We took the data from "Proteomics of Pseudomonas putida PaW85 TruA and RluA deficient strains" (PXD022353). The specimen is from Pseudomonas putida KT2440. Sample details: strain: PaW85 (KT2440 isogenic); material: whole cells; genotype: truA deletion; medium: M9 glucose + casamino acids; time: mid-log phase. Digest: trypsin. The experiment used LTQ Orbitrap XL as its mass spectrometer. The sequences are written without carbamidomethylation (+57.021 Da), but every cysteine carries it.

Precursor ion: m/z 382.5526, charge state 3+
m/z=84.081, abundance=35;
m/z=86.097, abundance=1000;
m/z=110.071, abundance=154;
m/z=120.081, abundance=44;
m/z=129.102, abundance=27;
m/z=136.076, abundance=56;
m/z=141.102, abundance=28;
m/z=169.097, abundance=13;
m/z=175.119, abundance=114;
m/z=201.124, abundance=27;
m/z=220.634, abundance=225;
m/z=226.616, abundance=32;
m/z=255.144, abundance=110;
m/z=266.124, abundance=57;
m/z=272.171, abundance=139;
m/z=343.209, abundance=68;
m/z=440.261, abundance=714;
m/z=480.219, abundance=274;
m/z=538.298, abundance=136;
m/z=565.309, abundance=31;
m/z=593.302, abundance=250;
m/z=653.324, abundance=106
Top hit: HQDVLLPAPR
Est. probability: 99%
Mods: none | Formula: C51H84N16O14 | Mass error: +0.6 ppm | Bond coverage: 7 of 9 | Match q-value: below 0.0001 | Species: Pseudomonas putida | Observed mass: 1144.636 Da
Assigned peaks: L/I immonium = 86.10, H immonium = 110.07, int. PA-CO = 141.10, int. PA = 169.10, y1 = 175.12, y4 2+ = 220.63, y2-NH3 = 255.14, b2 = 266.12, y2 = 272.17, y3 = 343.21, y4 = 440.26, b4 = 480.22, a5 = 565.31, b5 = 593.30